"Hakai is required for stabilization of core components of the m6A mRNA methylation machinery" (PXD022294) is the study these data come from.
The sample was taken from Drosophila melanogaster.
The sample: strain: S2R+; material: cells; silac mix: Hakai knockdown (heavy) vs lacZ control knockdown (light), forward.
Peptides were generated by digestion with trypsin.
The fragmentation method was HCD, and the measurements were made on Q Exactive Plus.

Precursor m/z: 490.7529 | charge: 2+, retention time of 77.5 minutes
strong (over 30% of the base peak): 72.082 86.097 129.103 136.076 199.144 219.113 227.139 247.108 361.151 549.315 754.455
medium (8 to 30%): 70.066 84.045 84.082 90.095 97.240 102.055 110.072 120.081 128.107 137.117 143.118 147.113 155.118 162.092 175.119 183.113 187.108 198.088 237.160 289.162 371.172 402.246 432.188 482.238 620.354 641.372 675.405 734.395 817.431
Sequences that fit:
1. (+26.02)-YGNAFLNR [0.75]
2. something unlisted [0.25]
Annotation: y1 +R 175.119; y2 +N 289.162; y3 +L 402.246; y4 +F 549.315; y5 +A 620.354; y6 +N 734.395; b2 +(+26.02)-YG 247.108; b3 +N 361.151; b4 +A 432.188; a1 162.092; a2 219.113; parent-17^2 482.238; immonium L/I 86.097; immonium F 120.081; immonium Y 136.076